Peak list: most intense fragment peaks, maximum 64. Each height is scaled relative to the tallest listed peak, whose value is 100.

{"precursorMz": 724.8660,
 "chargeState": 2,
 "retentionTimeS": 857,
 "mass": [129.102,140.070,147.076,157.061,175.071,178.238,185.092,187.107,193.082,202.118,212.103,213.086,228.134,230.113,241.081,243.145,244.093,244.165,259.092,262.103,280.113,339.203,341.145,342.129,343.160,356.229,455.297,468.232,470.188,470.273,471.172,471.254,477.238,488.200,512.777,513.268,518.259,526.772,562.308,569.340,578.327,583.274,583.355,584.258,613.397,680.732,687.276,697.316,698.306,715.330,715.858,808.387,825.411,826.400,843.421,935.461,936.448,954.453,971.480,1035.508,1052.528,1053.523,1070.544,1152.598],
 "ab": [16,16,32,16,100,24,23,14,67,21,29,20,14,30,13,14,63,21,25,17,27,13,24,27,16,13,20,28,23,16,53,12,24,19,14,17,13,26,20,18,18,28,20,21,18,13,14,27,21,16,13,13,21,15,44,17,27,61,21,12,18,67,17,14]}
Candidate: QTEELNKQVVSSS
Match confidence: very high, 99%
Lower-ranked matches: none found
Modified residues: none
Formula: C59H101N17O25
Mass error: +1.4 ppm
Share of listed intensity explained: 67%
Measured neutral mass: 1447.717 Da
Specificity: one end was not made by the enzyme
What each peak is:
m/z 175.071: y2-H2O
m/z 193.082: y2
m/z 1053.523: b9-NH3
m/z 954.453: b8-NH3
m/z 471.172: b4-NH3
m/z 843.421: b7
m/z 230.113: b2
m/z 212.103: b2-H2O
m/z 583.274: b5-H2O
m/z 697.316: b6-H2O
m/z 280.113: y3
m/z 342.129: b3-NH3
m/z 526.772: b9-H2O++
m/z 259.092: internal-EE
m/z 341.145: b3-H2O
m/z 477.238: b8-H2O++
m/z 470.188: b4-H2O
m/z 584.258: b5-NH3
m/z 971.480: b8
m/z 825.411: b7-H2O
m/z 202.118: a2
m/z 698.306: b6-NH3
m/z 213.086: b2-NH3
m/z 455.297: internal-KQVV
m/z 488.200: b4
m/z 1052.528: b9-H2O
m/z 1070.544: b9
m/z 262.103: y3-H2O
m/z 470.273: internal-NKQV
m/z 715.330: b6
m/z 826.400: b7-NH3
m/z 243.145: internal-NK
m/z 187.107: internal-VS
m/z 228.134: internal-LN
m/z 1152.598: b10-NH3
m/z 356.229: internal-LNK
m/z 715.858: parent-H2O++
m/z 241.081: internal-EE-H2O

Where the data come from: Organism(s): Homo sapiens. Enzymatic digestion was performed using trypsin. The fragmentation method was HCD, and the measurements were made on Orbitrap Fusion.